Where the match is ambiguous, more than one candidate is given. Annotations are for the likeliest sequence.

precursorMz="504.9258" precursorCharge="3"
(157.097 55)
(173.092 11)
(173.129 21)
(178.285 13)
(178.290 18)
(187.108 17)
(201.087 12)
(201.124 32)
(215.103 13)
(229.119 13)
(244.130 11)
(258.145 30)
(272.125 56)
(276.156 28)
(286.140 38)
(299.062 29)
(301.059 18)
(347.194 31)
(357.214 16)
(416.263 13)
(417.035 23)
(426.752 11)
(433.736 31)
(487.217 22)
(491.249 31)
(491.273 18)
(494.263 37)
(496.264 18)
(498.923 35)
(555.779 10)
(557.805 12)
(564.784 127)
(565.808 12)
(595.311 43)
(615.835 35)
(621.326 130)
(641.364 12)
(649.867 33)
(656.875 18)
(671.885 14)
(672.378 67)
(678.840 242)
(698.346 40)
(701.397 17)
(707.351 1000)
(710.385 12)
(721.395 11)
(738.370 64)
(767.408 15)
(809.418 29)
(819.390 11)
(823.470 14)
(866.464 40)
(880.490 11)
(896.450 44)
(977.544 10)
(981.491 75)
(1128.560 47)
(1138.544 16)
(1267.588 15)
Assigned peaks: 276.156 is y2 +EK, 347.194 is y3 +A, 494.263 is y4 +F, 595.311 is y5 +T, 738.370 is y6 +E[Methyl], 866.464 is y7 +K, 433.736 is y7^2, 981.491 is y8 +D, 491.249 is y8^2, 1128.560 is y9 +F, 564.784 is y9^2, 621.326 is y10^2 +L, 678.840 is y11^2 +D, 707.351 is y12^2 +G, 157.097 is b2 +VG, 272.125 is b3 +D, 258.145 is y2-18, 555.779 is y9-18^2, 698.346 is y12-18^2, 244.130 is a3, 498.923 is p-18^3, 173.092 is int. AE-28, 201.087 is int. AE, 201.124 is int. DL-28, 229.119 is int. DL, 286.140 is int. GDL
Match: VGDLFDKE[Methyl]TFAEK
Conf.: 90%
PTMs: methylation on E8
Elemental formula: C69H105N15O23
Theoretical neutral mass: 1511.7508 Da
Explained intensity: 78%
Bonds covered: 11 of 12
Organism: Escherichia coli
Neutral mass: 1511.756 Da
Order not fixed by the main ion series: E12-K13

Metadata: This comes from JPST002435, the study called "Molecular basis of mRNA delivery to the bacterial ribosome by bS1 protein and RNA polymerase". The material is from Escherichia coli. enzyme=trypsin. For these measurements the instrument was Orbitrap Fusion Lumos and fragmentation was done by HCD.